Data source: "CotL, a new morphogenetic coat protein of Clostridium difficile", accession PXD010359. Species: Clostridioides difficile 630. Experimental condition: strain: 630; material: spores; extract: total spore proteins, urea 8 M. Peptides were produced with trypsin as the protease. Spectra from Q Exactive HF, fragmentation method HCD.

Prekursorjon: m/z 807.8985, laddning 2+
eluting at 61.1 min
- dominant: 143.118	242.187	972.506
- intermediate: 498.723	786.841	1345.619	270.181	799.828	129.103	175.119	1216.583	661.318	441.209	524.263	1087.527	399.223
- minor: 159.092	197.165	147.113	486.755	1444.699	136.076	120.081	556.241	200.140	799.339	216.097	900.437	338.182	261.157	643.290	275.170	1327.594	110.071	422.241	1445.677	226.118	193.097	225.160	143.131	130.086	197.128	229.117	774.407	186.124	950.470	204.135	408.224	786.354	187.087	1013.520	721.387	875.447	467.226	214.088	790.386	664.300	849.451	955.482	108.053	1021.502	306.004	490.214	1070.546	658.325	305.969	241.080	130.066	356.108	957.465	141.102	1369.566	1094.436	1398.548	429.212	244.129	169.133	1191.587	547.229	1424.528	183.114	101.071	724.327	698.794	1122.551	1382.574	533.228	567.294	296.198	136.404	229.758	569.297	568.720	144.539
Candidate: [+57.0215]-LVEEDPTLHWYR (confidence 0.85)
Elemental formula: C74H107N19O22; Theoretical neutral mass: 1613.7838 Da; Cleavages seen: 11 of 11; Source protein: Elongation factor G (EF-G) (fusA1, Q18CA6); Location: 380-391; Observed mass: 1613.782 Da; Stretches of unproven order: none
Annotated peaks: 143.118 [a1] | 242.187 [a2] | 972.506 [y7] | 1345.619 [y10] | 270.181 [b2] | 175.119 [y1] | 1216.583 [y9] | 661.318 [y4] | 524.263 [y3] | 1087.527 [y8] | 399.223 [b3] | 159.092 [Imm-W] | 486.755 [y7 2+] | 1444.699 [y11] | 136.076 [Imm-Y] | 338.182 [y2] | 643.290 [b5] | 1327.594 [y10-H2O] | 110.071 [Imm-H] | 229.117 [internal VE] | 774.407 [y5] | 875.447 [y6] | 664.300 [y10-H2O 2+] | 955.482 [y7-NH3]